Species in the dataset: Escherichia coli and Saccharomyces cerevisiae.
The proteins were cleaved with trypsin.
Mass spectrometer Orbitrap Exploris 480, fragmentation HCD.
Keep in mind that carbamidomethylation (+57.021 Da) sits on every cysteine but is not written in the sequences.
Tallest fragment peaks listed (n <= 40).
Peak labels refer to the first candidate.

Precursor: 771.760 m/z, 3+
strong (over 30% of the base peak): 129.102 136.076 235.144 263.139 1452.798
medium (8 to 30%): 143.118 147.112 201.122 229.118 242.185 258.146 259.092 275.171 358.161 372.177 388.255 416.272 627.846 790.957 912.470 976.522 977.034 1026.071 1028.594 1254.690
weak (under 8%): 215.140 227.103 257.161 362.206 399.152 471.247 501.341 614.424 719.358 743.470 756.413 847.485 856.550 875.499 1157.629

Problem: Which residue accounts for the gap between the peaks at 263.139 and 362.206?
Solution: The gap equals 99.067 and corresponds to valine (V), which has a residue mass of 99.068.

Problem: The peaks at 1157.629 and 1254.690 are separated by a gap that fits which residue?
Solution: The gap amounts to 97.061; the matching residue is proline (P) at residue mass 97.053.

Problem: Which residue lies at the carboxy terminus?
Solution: K = lysine.

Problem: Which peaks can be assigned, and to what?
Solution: 129.102 is y1-18, 136.076 is imm Y, 147.112 is y1, 201.122 is int. VE-28, 227.103 is int. PE, 229.118 is int. VE, 235.144 is a2, 242.185 is int. LK, 257.161 is y2-18, 258.146 is y2-17, 259.092 is int. EE, 263.139 is b2, 275.171 is y2, 358.161 is int. VEE, 362.206 is b3, 372.177 is int. EEL, 388.255 is y3, 399.152 is int. PEGD, 471.247 is b8-17^2, 501.341 is y4, 614.424 is y5, 627.846 is y11^2, 743.470 is y6, 790.957 is y14^2, 847.485 is y15^2, 856.550 is y7, 976.522 is y17^2, 1026.071 is y18^2, 1028.594 is y9, 1157.629 is y10, 1254.690 is y11, 1452.798 is y13

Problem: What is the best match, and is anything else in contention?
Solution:
* VYVEELKPTPEGDLEILLQK 99%

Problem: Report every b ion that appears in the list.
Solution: b2 and b3.

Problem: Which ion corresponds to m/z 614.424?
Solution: What appears at m/z 614.424 is y5, namely the last 5 residues (ILLQK), charge 1+.